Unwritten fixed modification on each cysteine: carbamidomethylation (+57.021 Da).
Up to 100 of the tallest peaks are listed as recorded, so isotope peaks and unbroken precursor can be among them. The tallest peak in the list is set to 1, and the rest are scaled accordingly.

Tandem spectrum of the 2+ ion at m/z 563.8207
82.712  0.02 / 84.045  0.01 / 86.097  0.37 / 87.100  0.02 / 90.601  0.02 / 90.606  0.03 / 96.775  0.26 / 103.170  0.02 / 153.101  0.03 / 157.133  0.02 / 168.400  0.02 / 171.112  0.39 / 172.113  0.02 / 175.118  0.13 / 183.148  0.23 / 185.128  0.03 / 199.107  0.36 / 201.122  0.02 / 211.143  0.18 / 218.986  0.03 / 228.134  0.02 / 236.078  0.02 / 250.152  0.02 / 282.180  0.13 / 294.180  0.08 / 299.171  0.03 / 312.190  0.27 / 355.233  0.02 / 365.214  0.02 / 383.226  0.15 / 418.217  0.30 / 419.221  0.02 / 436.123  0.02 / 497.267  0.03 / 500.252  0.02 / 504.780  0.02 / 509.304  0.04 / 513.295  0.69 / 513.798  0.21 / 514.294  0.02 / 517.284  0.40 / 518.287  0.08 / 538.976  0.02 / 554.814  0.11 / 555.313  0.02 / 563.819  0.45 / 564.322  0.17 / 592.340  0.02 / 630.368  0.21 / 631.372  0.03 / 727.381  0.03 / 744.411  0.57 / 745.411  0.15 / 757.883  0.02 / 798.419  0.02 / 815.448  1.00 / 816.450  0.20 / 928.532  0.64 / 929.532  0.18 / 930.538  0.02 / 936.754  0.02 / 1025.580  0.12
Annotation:
ion	m/z
y1	175.118
y3	418.217
y4	517.284
y5	630.368
y6	744.411
y7	815.448
y8	928.532
y9	1025.580
y9++	513.295
b2	199.107
b3	312.190
b4	383.226
b5	497.267
y6-NH3	727.381
y7-NH3	798.419
y9-NH3++	504.780
b3-H2O	294.180
b4-H2O	365.214
b6-H2O	592.340
a2	171.112
a4	355.233
precursor-H2O++	554.814
precursor++	563.819
internal LA-CO	157.133
internal PL-CO	183.148
internal LA	185.128
internal PL	211.143
internal NL	228.134
internal PLA	282.180
internal LAN	299.171
internal PLANL	509.304
imm L/I	86.097
imm L/I M+1	87.100
y3 M+1	419.221
y9++ M+1	513.798
y4 M+1	518.287
precursor-H2O++ M+1	555.313
precursor++ M+1	564.322
y5 M+1	631.372
y6 M+1	745.411
y7 M+1	816.450
y8 M+1	929.532
y8 M+2	930.538
Possible identities:
  TPLANLVGWR [medium]
  TPIANLVGWR [very low]
Mass alone cannot separate the I and L versions.
Neutral mass: 1125.627 Da

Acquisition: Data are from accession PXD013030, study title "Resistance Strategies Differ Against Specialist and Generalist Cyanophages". Recorded for this sample: organism: Synechococcus; treatment: cyanophage infection. For digestion, trypsin was used. The instrument in this experiment was Q Exactive; ions were fragmented by HCD.